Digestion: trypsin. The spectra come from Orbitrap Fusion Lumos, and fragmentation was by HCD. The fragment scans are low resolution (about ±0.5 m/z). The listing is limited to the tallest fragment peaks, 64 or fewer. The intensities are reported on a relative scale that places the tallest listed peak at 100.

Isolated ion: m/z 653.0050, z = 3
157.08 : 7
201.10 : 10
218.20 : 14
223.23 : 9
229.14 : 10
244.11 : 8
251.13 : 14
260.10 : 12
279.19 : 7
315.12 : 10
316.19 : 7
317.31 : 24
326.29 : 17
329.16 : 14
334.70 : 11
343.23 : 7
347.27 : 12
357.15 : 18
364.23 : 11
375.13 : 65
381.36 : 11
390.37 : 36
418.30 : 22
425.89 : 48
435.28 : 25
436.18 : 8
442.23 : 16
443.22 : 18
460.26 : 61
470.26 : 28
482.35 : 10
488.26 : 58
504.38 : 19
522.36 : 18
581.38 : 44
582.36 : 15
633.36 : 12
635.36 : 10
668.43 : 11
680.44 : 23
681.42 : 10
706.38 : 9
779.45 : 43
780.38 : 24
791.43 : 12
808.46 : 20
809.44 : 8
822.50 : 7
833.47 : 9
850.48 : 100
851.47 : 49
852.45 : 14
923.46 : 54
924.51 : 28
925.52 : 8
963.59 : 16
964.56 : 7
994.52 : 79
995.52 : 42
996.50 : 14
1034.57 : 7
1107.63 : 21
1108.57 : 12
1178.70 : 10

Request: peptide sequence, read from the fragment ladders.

Precursor neutral mass is 1955.993 Da (m/z 653.0050, charge state 3+).

y series, read from the C-terminus, beginning at water plus a proton (19.018):
y2 218.20: +199.18 = a gap that fits A + K/Q (order open)
y3 347.27: +129.07 = E
y4 418.30: +71.03 = A
y5 581.38: +163.08 = Y
y6 680.44: +99.06 = V
y7 808.46: +128.02 = K/Q
y8 923.46: +115.00 = D
y9 994.52: +71.06 = A
y10 1107.63: +113.11 = L/I
y11 1178.70: +71.07 = A
What is left from the last y ion to MH+: 778.30 = residues left unassigned

b-ion series, N-terminus onward, starting at 1.007 (a proton):
b2 251.13: +250.12 = a gap that fits C + F, or C + M(+15.99), or H + L/I, or S + Y (order open)
b3 364.23: +113.10 = L/I
b4 435.28: +71.05 = A
b5 522.36: +87.08 = S
b7 779.45: +257.09 = a gap that fits A + W, or E + K/Q, or R + T (order open)
b8 850.48: +71.03 = A
b9 963.59: +113.11 = L/I
b10 1034.57: +70.98 = A

That gives <250.12>LAS<257.09>ALAD(K/Q)VYAE<199.18>; these steps do not settle the rest. L = Leu or Ile.

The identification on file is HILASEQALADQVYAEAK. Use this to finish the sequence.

The gap of 250.12 is HI, calculated 250.143.
The gap of 257.09 is EQ, calculated 257.101.
The gap of 199.18 is AK, calculated 199.132.
The whole peptide comes to 1955.995 Da, against 1955.993 measured.

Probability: 99%
Peak assignments:
y2	218.20
a2	223.23
b2	251.13
b6²⁺	326.29
y3	347.27
b3	364.23
b7²⁺	390.37
y4	418.30
b8²⁺	425.89
b4	435.28
b4 isotope	436.18
b9²⁺	482.35
b5-H2O	504.38
b5	522.36
y5	581.38
y5 isotope	582.36
b6-H2O	633.36
y6	680.44
y6 isotope	681.42
b7	779.45
b7 isotope	780.38
y7-NH3	791.43
y7	808.46
y7 isotope	809.44
a8	822.50
b8-NH3	833.47
b8	850.48
b8 isotope	851.47
y8	923.46
y8 isotope	924.51
b9	963.59
b9 isotope	964.56
y9	994.52
y9 isotope	995.52
b10	1034.57
y10	1107.63
y10 isotope	1108.57
y11	1178.70